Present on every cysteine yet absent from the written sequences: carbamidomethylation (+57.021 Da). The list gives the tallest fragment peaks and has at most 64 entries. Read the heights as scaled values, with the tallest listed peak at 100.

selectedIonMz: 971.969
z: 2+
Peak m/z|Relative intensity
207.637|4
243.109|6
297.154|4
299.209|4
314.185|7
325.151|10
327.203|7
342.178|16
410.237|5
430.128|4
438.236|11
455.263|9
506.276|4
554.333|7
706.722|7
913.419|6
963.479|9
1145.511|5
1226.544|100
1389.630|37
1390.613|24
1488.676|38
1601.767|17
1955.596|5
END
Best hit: QGGVIVYPTDSSYALGCR 90%
Chemical formula: C84H131N23O28S; Matched intensity: 78%; Bond coverage: 6 of 17; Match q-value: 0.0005; Neutral mass: 1941.923 Da
Fragment ions: b(3) at 243.109; a(4) at 314.185; b(4)-NH3 at 325.151; GGVI internal at 327.203; b(4) at 342.178; b(5)-NH3 at 438.236; b(5) at 455.263; b(6) at 554.333; y(8) at 913.419; y(11) at 1226.544; y(12) at 1389.630; y(13) at 1488.676; y(14) at 1601.767

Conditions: In terms of species, the sample is from Pseudomonas aeruginosa BWHPSA046. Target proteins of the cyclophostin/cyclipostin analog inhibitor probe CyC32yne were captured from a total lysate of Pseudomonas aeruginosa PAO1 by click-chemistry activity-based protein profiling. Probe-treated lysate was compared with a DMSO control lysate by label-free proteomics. The proteins had been digested by trypsin. Instrument | Q Exactive Plus. Fragments with a clear isotope pattern were recalculated as singly charged ions.